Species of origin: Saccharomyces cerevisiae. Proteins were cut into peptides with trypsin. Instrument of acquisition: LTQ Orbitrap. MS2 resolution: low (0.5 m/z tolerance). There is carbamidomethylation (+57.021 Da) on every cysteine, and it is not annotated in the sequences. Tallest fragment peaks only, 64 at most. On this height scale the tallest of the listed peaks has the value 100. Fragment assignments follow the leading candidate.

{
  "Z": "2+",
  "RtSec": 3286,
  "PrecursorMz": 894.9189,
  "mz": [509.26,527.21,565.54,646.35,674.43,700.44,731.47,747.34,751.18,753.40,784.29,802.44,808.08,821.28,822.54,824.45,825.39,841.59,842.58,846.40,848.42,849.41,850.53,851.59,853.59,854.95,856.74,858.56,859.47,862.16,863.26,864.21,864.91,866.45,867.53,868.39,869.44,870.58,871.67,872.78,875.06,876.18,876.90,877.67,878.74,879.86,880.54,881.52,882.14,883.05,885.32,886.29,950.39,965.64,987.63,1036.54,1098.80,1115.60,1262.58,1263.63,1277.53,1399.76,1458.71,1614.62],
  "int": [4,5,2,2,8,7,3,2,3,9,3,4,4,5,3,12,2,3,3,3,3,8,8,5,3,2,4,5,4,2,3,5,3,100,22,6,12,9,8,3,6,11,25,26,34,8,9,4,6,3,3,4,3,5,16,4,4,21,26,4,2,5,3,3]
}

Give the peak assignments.
509.26 b5-H2O, 527.21 b5, 646.35 a6, 674.43 b6, 700.44 y12²⁺, 753.40 y7, 784.29 b7-H2O, 802.44 b7, 824.45 y8, 825.39 y8 iso1, 987.63 y9, 1036.54 b9, 1115.60 y10, 1262.58 y11, 1263.63 y11 iso1, 1277.53 b12-H2O, 1399.76 y12, 1458.71 b13

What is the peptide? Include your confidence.
SSNTHFQYASTAYGVR 0.99

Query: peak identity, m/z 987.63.
Peak at m/z 987.63, assigned y9: the last 9 residues (YASTAYGVR), charge 1+.

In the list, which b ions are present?
b5, b6, b7, b9 and b13.

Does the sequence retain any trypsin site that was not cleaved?
The peptide contains none.

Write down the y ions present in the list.
y7, y8, y9, y10, y11 and y12.